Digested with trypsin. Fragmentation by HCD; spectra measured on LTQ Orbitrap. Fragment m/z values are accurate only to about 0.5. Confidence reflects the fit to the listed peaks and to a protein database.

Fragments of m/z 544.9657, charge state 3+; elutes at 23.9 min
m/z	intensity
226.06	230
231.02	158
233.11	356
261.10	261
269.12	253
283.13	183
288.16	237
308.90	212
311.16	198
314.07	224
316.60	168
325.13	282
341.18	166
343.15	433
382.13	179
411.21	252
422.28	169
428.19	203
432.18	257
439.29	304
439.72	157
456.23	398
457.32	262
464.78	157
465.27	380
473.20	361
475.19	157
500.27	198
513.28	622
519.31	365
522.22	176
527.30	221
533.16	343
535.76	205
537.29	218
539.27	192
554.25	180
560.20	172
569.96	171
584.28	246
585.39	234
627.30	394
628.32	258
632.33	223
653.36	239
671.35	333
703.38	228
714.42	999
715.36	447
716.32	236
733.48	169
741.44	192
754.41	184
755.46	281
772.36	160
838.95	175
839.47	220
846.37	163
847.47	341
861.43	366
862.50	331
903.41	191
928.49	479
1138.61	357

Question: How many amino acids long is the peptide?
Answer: Its length is 15 residues.

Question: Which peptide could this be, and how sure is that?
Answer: RADLQSTFSGGRIPK
Certainty: almost certain

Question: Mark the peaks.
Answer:
288.16: y8^3
325.13: b3-H2O
343.15: b3
428.19: a4
456.23: b4
513.28: y4
539.27: parent-H2O^3
584.28: b5
627.30: y6
653.36: b6-H2O
671.35: b6
703.38: y13^2
714.42: y7
715.36: y7 isotope
754.41: b7-H2O
772.36: b7
861.43: y8

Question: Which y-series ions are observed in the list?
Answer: y4, y6, y7, y8 and y13.

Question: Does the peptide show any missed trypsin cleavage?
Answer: Missed cleavage count: 2; located after R1 and R12.

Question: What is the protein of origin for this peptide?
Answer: Protein MCM10 homolog (MCM10, Q7L590), residues 427 to 441.

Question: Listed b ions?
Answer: b3, b4, b5, b6 and b7.